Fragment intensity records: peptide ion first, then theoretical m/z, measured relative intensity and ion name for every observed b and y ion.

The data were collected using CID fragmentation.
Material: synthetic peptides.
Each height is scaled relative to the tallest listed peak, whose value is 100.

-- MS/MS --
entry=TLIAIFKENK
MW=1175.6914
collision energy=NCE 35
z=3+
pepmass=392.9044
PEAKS
481.787 <100> y8^2
215.139 <11> b2
538.329 <10> y9^2
425.245 <4> y7^2
261.156 <2> y2
665.362 <1> y5
328.223 <1> b3
458.779 <1> b8^2
518.293 <1> y4
778.446 <1> y6
333.184 <1> y5^2
512.344 <1> b5
399.260 <1> b4
849.483 <1> y7
147.113 <1> y1
259.650 <1> y4^2
515.800 <1> b9^2
787.508 <1> b7
659.413 <1> b6
916.550 <1> b8
390.198 <1> y3
131.081 <1> y2^2

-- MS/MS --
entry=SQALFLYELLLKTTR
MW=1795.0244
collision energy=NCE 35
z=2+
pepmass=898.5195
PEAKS
1136.667 <100> y9
1249.751 <66> y10
1396.820 <49> y11
973.604 <47> y8
618.393 <39> y5
844.561 <36> y7
790.974 <35> y13^2
731.477 <32> y6
505.309 <28> y4
698.914 <22> y11^2
377.214 <18> y3
855.003 <14> y14^2
1178.646 <14> b10
287.135 <12> b3
1065.562 <12> b9
1580.941 <9> y13
1509.904 <8> y12
547.287 <7> b5
1291.730 <7> b11
625.379 <7> y10^2
660.372 <6> b6
952.477 <6> b8
400.219 <6> b4
823.435 <6> b7
1520.872 <3> b13
568.837 <3> y9^2
487.306 <2> y8^2
710.416 <2> b12^2
276.167 <1> y2
1621.920 <1> b14
811.464 <1> b14^2
1419.825 <1> b12
422.784 <1> y7^2

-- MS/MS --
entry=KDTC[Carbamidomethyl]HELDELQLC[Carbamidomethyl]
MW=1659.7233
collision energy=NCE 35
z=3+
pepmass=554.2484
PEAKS
741.848 <100> b12^2
685.306 <87> b11^2
292.133 <27> y2
179.048 <21> y1
621.277 <8> b10^2
420.191 <3> y3
662.318 <3> y5
533.275 <3> y4
505.208 <1> b4
766.821 <1> y12^2
442.700 <1> b7^2
709.308 <1> y11^2
658.784 <1> y10^2
884.393 <1> b7
578.769 <1> y9^2
777.345 <1> y6
386.158 <1> b6^2
1241.547 <1> b10
999.420 <1> b8
771.309 <1> b6
244.129 <1> b2
890.429 <1> y7
345.177 <1> b3
1128.463 <1> b9
253.107 <1> b4^2
173.092 <1> b3^2
1019.471 <1> y8
1369.605 <1> b11
1316.561 <1> y10
1156.530 <1> y9

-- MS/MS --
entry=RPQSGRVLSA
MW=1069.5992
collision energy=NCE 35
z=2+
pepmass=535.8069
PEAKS
914.505 <100> y9
491.283 <87> b9^2
457.756 <68> y9^2
341.691 <38> b6^2
447.767 <27> b8^2
391.225 <20> b7^2
254.161 <17> b2
817.453 <16> y8
689.394 <15> y7
469.252 <15> b4
177.087 <13> y2
382.220 <9> b3
602.362 <7> y6
682.374 <5> b6
290.171 <3> y3
781.443 <2> b7
545.341 <1> y5
389.239 <1> y4
409.230 <1> y8^2
273.174 <1> y5^2
981.559 <1> b9
301.685 <1> y6^2
894.527 <1> b8

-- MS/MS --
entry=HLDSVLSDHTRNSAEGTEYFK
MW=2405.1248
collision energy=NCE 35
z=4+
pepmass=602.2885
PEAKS
871.392 <100> y15^2
719.335 <91> y19^3
757.029 <79> y20^3
650.636 <75> b18^3
513.911 <75> y13^3
554.933 <68> b15^3
770.363 <59> y13^2
552.253 <57> y14^3
552.278 <57> b5
701.833 <54> y12^2
744.356 <45> y6
488.239 <43> b13^3
927.935 <40> y16^2
873.399 <39> y7
827.876 <37> y14^2
704.991 <31> b19^3
867.421 <30> b8
457.245 <27> y3
511.918 <27> b14^3
502.743 <27> b9^2
573.940 <26> b16^3
251.150 <26> b2
975.451 <25> b18^2
581.264 <24> y15^3
618.959 <23> y16^3
680.992 <20> y18^3
665.362 <20> b6
553.267 <20> b10^2
1056.983 <16> b19^2
651.982 <14> y17^3
586.287 <14> y4
294.181 <12> y2
767.374 <11> b14^2
752.394 <10> b7
754.014 <10> b20^3
453.209 <9> b4
688.339 <9> b12^2
366.177 <8> b3
687.335 <8> y5
831.895 <8> b15^2
944.436 <8> y8
731.855 <8> b13^2
1020.985 <7> y18^2
860.406 <6> b16^2
421.214 <5> b11^3
977.469 <4> y17^2
376.701 <4> b7^2
573.259 <4> y10^2
472.722 <4> y8^2
631.318 <4> b11^2
459.229 <4> b12^3
910.930 <4> b17^2
369.181 <3> b10^3
1031.468 <3> y9
333.184 <3> b6^2
468.225 <2> y12^3
437.203 <2> y7^2
516.238 <2> y9^2
344.171 <2> y5^2
227.108 <2> b4^2
229.126 <2> y3^2
434.542 <2> y11^3
1145.511 <1> y10
1078.498 <1> y19^2
335.498 <1> b9^3
1261.628 <1> b11

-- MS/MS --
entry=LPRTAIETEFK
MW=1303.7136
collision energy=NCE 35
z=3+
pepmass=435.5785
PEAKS
596.322 <100> y10^2
653.314 <48> y5
539.330 <36> b5
524.271 <31> y4
294.181 <25> y2
326.711 <19> b6^2
327.161 <19> y5^2
391.232 <17> b7^2
652.414 <13> b6
383.703 <11> y6^2
423.224 <10> y3
506.277 <8> b9^2
270.169 <6> b5^2
547.796 <6> y9^2
262.639 <4> y4^2
766.398 <3> y6
781.457 <2> b7
147.113 <2> y1
579.811 <1> b10^2
234.650 <1> b4^2
419.221 <1> y7^2
468.293 <1> b4
367.245 <1> b3
211.144 <1> b2
441.756 <1> b8^2
882.504 <1> b8
469.745 <1> y8^2
212.116 <1> y3^2
1011.547 <1> b9
184.126 <1> b3^2
837.435 <1> y7
938.483 <1> y8

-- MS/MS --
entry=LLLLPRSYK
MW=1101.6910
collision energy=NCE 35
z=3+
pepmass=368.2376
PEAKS
438.769 <100> y7^2
199.108 <34> y3^2
227.175 <27> b2
495.311 <21> y8^2
382.227 <7> y6^2
325.685 <3> y5^2
650.362 <2> y5
340.259 <2> b3
147.113 <1> y1
277.158 <1> y4^2
453.344 <1> b4
310.176 <1> y2
550.396 <1> b5
397.208 <1> y3
397.268 <1> b7^2
763.446 <1> y6
706.497 <1> b6

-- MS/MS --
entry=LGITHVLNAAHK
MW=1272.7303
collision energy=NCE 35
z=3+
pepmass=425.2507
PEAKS
580.830 <100> y11^2
552.320 <68> y10^2
495.778 <22> y9^2
495.790 <22> b10^2
540.289 <18> y5
367.732 <13> b7^2
522.303 <12> b5
564.320 <11> b11^2
621.372 <11> b6
445.254 <10> y8^2
653.373 <8> y6
376.724 <7> y7^2
171.113 <6> b2
460.272 <6> b9^2
355.209 <5> y3
284.172 <3> y2
284.197 <3> b3
311.190 <3> b6^2
734.456 <2> b7
327.190 <2> y6^2
261.655 <2> b5^2
270.648 <2> y5^2
385.245 <2> b4
752.441 <2> y7
147.113 <2> y1
213.627 <1> y4^2
990.548 <1> y9
990.573 <1> b10
848.499 <1> b8
889.500 <1> y8
424.753 <1> b8^2
919.536 <1> b9
426.246 <1> y4
142.589 <1> y2^2
178.108 <1> y3^2

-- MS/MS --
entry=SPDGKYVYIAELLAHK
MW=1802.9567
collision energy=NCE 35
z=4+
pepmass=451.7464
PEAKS
540.631 <100> y14^3
529.306 <77> y9^2
612.301 <58> b11^2
355.209 <51> y3
468.293 <43> y4
572.982 <42> y15^3
440.583 <35> y11^3
291.192 <31> y5^2
660.372 <24> y11^2
391.232 <24> y7^2
581.377 <23> y5
512.261 <21> b9^2
185.092 <20> b2
353.206 <19> y9^3
234.650 <19> y4^2
781.457 <19> y7
374.187 <19> b7^2
300.119 <18> b3
485.235 <17> b5
668.843 <17> b12^2
710.420 <16> y6
578.840 <15> y10^2
547.779 <15> b10^2
156.769 <12> y4^3
386.229 <11> y10^3
747.367 <10> b7
648.299 <10> b6
284.172 <9> y2
553.291 <7> b15^3
243.121 <6> b5^2
910.430 <6> b8
324.653 <6> b6^2
357.140 <5> b4
483.282 <5> y12^3
147.113 <5> y1
752.930 <4> y13^2
298.852 <4> y8^3
1023.515 <4> b9
455.719 <3> b8^2
725.385 <2> b13^2
724.419 <2> y12^2
1223.594 <2> b11
894.541 <2> y8
178.108 <1> y3^2
261.157 <1> y7^3
1094.552 <1> b10
1057.604 <1> y9
1336.678 <1> b12

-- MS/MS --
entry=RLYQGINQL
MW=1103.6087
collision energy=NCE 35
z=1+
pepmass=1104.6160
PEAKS
973.521 <100> b8
845.463 <94> b7
731.420 <41> b6
544.309 <27> y5
561.314 <26> b4
618.336 <21> b5
672.367 <15> y6
433.256 <14> b3
835.431 <13> y7
948.515 <5> y8
374.203 <4> y3
487.287 <1> y4